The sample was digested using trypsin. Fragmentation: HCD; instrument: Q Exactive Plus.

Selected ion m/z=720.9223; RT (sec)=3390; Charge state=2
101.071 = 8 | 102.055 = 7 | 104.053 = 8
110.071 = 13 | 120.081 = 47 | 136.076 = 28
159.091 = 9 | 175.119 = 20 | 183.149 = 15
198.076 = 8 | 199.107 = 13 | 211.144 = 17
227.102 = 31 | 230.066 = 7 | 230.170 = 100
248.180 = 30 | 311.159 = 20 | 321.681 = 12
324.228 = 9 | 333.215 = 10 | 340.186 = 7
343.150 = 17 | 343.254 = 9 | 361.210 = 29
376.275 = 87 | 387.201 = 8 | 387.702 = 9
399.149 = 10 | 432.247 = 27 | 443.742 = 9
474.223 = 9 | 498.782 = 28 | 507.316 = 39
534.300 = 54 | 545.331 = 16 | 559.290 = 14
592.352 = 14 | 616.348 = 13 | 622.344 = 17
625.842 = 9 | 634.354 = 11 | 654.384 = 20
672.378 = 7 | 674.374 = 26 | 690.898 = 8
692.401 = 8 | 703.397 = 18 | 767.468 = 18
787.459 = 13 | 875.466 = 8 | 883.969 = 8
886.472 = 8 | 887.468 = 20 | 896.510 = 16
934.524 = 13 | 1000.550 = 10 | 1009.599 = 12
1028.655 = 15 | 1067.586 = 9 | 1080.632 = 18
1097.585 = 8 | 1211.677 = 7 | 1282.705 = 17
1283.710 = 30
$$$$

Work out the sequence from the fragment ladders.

With a charge of 2+, the precursor at m/z 720.9223 amounts to 1439.830 Da as a neutral molecule.

y series | from C-terminus | start H2O + H+ (19.018):
y1 376.275: +357.257 = K(+229.16)
y2 507.316: +131.041 = M
y3 654.384: +147.068 = F
y4 767.468: +113.084 = L/I
y5 896.510: +129.042 = E
y6 1009.599: +113.089 = L/I
y7 1080.632: +71.033 = A
From the last y ion to the intact peptide (MH+): 360.21 = M with the terminal +229.16

b-ion ladder, read starting at the N-terminus, from a single proton (1.007):
b1 361.210: +360.203 = M with the terminal +229.16
b2 432.247: +71.037 = A
b3 545.331: +113.084 = L/I
b4 674.374: +129.043 = E
b5 787.459: +113.085 = L/I
b6 934.524: +147.065 = F
The last b ion falls 488.30 short of MH+ minus water, which corresponds to a gap that may be K(+229.16) + M (this step gives no order)

The matched sequence, [TMT6plex]-MALELFMK[TMT6plex], has a theoretical mass of 1439.829 Da. Telling L from I takes more than these masses.

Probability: 99%
Peak labels:
102.055 immonium E
104.053 immonium M
120.081 immonium F
230.170 intact tag
333.215 a1
361.210 b1
376.275 y1
432.247 b2
507.316 y2
545.331 b3
654.384 y3
674.374 b4
767.468 y4
787.459 b5
896.510 y5
934.524 b6
1009.599 y6
1080.632 y7